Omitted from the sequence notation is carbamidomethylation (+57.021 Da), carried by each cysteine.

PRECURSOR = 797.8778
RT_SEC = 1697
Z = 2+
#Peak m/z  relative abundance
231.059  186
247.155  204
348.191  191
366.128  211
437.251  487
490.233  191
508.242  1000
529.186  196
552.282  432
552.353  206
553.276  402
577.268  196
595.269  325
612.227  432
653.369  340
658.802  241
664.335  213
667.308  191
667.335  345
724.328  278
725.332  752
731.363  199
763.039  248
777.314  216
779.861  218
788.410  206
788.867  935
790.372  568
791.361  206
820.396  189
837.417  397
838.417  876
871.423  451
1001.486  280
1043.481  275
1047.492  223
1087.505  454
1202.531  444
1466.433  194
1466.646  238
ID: KTYDSYLGDDYVR - confident
PTMs: none
Elemental formula: C71H103N17O25
Calculated mass: 1593.7311 Da
Precursor mass error: +6.2 ppm
Share of listed intensity explained: 48%
Source protein: Serotransferrin (TF, Q29443)
Peak annotations:
366.128 internal YDS
437.251 y3+
490.233 b4-H2O+
508.242 b4+
552.282 y4+
577.268 b5-H2O+
595.269 b5+
667.308 y5+
724.328 y6+
788.867 p-H2O++
820.396 y7-NH3+
837.417 y7+
871.423 b7+
1043.481 b9+
1087.505 y9+
1202.531 y10+
1466.646 y12+

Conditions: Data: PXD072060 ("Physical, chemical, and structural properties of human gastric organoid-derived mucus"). Species in the dataset: Homo sapiens and Sus scrofa domesticus. Sample conditions: material: bioengineered gastric mucus (organoid air-liquid interface monolayer); strain: gastric organoid. Proteins were subjected to digestion with trypsin. Spectra were acquired on Bruker Daltonics timsTOF series.